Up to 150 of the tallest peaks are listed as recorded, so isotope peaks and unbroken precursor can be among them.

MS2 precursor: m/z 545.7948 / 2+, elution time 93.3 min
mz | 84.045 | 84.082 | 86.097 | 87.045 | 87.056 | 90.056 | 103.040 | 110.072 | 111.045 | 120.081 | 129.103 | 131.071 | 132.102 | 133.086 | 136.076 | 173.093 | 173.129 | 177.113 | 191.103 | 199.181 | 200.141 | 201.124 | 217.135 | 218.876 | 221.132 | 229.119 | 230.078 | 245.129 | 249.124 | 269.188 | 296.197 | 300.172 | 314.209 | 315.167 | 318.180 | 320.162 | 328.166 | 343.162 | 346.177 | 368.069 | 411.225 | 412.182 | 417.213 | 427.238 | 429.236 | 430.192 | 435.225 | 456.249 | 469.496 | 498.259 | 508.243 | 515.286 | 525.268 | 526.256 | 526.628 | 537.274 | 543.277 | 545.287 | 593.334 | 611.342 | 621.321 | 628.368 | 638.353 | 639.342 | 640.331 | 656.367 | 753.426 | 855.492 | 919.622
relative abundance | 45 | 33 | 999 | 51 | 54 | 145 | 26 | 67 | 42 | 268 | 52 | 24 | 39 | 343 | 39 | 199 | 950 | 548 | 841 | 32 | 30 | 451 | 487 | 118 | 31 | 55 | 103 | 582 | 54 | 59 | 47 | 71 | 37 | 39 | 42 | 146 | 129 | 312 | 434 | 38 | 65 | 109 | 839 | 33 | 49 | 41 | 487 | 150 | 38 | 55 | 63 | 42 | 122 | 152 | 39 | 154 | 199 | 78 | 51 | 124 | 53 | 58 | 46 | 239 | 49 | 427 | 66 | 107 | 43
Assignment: SLIDNIPFTA - near certain
Calculated monoisotopic mass: 1089.5706 Da
Error: +4.1 ppm
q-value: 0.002
Source protein: P protein (OCA2, Q04671)
Location: 737-746
Species: Homo sapiens
Ion assignments: 86.097 (imm L/I) | 173.129 (a2) | 191.103 (y2) | 417.213 (y4-H2O) | 245.129 (internal-PF) | 435.225 (y4) | 217.135 (internal-PF-CO) | 201.124 (b2) | 346.177 (internal-PFT) | 656.367 (b6) | 343.162 (internal-IDN) | 120.081 (imm F) | 639.342 (b6-NH3) | 173.093 (y2-H2O) | 543.277 (b5) | 526.256 (b5-NH3) | 456.249 (internal-LIDN) | 320.162 (y3-H2O) | 90.056 (y1) | 328.166 (internal-PFT-H2O) | 525.268 (b5-H2O) | 230.078 (internal-DN) | 753.426 (b7) | 411.225 (b4-H2O) | 628.368 (a6) | 229.119 (internal-ID) | 249.124 (internal-FT) | 87.056 (imm N) | 429.236 (b4) | 296.197 (b3-H2O) | 638.353 (b6-H2O) | 515.286 (a5) | 314.209 (b3)

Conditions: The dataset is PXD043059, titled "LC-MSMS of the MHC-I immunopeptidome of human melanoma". Sample from Homo sapiens. The sample: extract: MHC class I immunoprecipitated peptides. The workflow contained no protease digestion step. MS instrument: orbitrap.